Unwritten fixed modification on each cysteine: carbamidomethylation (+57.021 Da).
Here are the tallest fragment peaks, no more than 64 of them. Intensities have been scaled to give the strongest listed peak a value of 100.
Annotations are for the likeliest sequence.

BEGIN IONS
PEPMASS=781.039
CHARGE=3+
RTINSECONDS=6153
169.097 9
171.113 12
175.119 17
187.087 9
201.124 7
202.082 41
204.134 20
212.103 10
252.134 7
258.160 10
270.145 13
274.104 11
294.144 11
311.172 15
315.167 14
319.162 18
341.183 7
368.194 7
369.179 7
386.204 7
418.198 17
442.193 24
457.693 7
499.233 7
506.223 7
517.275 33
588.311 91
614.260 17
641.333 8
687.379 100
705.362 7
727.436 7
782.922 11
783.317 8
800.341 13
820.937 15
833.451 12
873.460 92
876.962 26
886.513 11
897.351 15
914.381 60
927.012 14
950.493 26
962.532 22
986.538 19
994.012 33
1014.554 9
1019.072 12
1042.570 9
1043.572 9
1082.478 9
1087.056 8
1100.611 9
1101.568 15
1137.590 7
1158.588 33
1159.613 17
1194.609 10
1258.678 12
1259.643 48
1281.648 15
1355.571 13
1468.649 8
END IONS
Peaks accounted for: 169.097 internal PA, 171.113 internal VA, 175.119 y1, 212.103 b2, 252.134 internal PAT-H2O, 270.145 internal PAT, 274.104 internal TGD, 294.144 b3-NH3, 311.172 b3, 368.194 b4, 442.193 internal PATGD, 499.233 b5, 517.275 y4, 588.311 y5, 614.260 b6, 687.379 y6, 705.362 y13-H2O 2+, 783.317 b7-NH3, 800.341 b7, 873.460 y7, 897.351 b8-NH3, 914.381 b8, 986.538 y8, 1082.478 b10, 1101.568 y9, 1158.588 y10, 1259.643 y11, 1355.571 b13, 1468.649 b14
Top hit: NPVGMDWNPATGDLWVAVNER 98%
Modifications: none | Chemical formula: C103H153N29O32S | Intensity explained: 61% | Bond coverage: 16 of 20 | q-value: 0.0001 | Residues whose order the peaks leave open: N1-P2, P9-A10, V18-E20

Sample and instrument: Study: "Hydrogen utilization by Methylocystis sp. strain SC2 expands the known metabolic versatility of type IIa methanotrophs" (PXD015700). The specimen is from Methylocystis hydrogenophila. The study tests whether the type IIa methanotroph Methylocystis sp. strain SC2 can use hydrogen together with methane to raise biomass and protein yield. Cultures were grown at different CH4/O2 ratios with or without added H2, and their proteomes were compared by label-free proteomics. Sample details: strain: SC2; material: cells. The protease here was trypsin. Data acquired on Q Exactive.